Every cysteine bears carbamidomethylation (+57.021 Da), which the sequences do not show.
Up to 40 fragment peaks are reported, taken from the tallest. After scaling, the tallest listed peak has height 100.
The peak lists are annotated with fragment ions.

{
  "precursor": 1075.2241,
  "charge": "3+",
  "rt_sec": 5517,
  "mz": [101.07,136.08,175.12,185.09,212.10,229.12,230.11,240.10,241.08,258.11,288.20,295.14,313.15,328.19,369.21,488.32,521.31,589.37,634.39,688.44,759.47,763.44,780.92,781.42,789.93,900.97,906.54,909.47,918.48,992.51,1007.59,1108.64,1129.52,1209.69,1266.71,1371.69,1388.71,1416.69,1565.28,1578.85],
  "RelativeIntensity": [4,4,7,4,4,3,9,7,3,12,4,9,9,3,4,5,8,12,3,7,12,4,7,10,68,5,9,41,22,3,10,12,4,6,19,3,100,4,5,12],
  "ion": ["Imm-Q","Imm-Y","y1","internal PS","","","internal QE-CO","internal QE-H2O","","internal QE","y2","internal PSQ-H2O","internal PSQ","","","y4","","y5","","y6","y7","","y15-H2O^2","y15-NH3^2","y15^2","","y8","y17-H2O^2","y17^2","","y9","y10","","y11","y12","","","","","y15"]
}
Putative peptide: PREKYLTWASRQEPSQGTTTFAVTSILR
Estimated probability: 90%
PTMs: none
Formula: C143H227N41O44
Mass error: -8.7 ppm
Matched intensity: 67%
Cleavages seen: 13 of 27
Organism: Homo sapiens
Residues whose order the peaks leave open: P1-R11, Q12-E13, P14-Q16, S25-I26

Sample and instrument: Species of origin: Homo sapiens. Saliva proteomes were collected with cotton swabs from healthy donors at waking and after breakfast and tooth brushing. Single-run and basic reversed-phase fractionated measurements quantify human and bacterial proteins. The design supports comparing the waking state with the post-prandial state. Recorded for this sample: material: saliva; clinical group: healthy; fraction: 1. MS/MS fragmentation: HCD.